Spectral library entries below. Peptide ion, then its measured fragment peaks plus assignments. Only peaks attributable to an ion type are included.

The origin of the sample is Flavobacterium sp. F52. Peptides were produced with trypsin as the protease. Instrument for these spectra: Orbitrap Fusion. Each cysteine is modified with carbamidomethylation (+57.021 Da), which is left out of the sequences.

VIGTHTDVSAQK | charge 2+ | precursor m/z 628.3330
434.226 26 y(8)-H2O^2
493.752 13 y(9)^2
508.282 23 b(5)
522.257 100 y(10)^2
532.306 29 y(5)
569.793 22 y(11)-H2O^2
578.802 64 y(11)^2
609.329 14 b(6)
619.330 57 parent-H2O^2
619.825 65 parent-NH3^2
620.325 71 parent-NH3^2 13C
724.358 38 b(7)
748.376 58 y(7)
823.431 25 b(8)
885.443 35 y(8)
910.458 16 b(9)
963.493 15 b(10)-H2O
981.499 13 b(10)
1043.505 47 y(10)
Est. probability: 0.99

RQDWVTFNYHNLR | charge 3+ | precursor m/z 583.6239
288.204 9 y(2)
351.687 15 y(5)^2
384.694 11 b(6)-H2O^2
393.694 14 b(6)^2
400.195 38 b(3)
402.246 44 y(3)
408.706 10 y(6)^2
482.239 19 y(7)^2
522.274 8 y(4)-NH3
524.244 6 b(8)^2
532.765 14 y(8)^2
539.302 83 y(4)
577.615 29 parent-H2O^3
577.948 76 parent-NH3^3
586.269 100 b(4)
605.781 6 b(9)^2
685.335 69 b(5)
702.364 76 y(5)
758.394 8 a(6)
768.376 30 b(6)-H2O
786.385 56 b(6)
796.879 7 y(12)^2
799.385 7 y(6)-NH3
816.408 81 y(6)
905.459 11 a(7)
933.453 13 b(7)
963.481 23 y(7)
1047.500 24 b(8)
1064.523 24 y(8)
Est. probability: 0.99